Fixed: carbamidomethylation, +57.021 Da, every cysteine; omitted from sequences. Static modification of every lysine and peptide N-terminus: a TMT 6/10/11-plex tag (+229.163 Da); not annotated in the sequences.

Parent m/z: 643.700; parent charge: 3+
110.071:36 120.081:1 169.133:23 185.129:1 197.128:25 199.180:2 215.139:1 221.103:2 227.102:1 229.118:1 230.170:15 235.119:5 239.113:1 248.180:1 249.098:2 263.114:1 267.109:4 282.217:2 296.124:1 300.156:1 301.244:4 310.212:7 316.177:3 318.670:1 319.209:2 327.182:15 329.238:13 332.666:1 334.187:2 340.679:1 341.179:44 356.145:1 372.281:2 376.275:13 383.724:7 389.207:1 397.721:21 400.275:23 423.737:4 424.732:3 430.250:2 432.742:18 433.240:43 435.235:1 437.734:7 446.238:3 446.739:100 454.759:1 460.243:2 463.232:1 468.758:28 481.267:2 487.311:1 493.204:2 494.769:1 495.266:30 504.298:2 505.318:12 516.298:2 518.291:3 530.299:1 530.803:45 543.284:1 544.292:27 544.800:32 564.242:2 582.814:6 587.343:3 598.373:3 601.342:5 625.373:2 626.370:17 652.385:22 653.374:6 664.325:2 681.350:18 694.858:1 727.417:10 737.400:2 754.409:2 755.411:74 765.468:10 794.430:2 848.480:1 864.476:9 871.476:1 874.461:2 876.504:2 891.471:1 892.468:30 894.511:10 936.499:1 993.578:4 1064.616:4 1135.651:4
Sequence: EANHLAAVEIFEK (0.99)
Molecular formula: C82[13C]8H143N19[15N]2O25
Theoretical neutral mass: 1928.0773 Da
Bond coverage: 11 of 12
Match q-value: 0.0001
Order taken from the database: E1-A2
Fragment matches:
  110.071 imm H
  120.081 imm F
  230.170 whole tag
  300.156 int. AVE
  332.666 b4-NH3(2+)
  341.179 b4(2+)
  376.275 y1
  389.207 b5-NH3(2+)
  397.721 b5(2+)
  430.250 b2
  433.240 b6(2+)
  460.243 b7-NH3(2+)
  468.758 b7(2+)
  487.311 y2-H2O
  505.318 y2
  516.298 a3
  518.291 b8(2+)
  544.292 b3
  582.814 b9(2+)
  652.385 y3
  664.325 b4-NH3
  681.350 b4
  765.468 y4
  794.430 b5
  876.504 y5-H2O
  894.511 y5
  936.499 b7
  993.578 y6
  1064.616 y7
  1135.651 y8

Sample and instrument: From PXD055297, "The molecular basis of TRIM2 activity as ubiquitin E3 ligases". Species listed for the study: Homo sapiens and Mus musculus. Conditions of this sample: method: TMT isobaric labelling, high pH reversed-phase fractionation, nanoLC-MS/MS DDA; fraction: fraction 11. The proteins had been digested by trypsin. For these spectra the fragmentation method was HCD.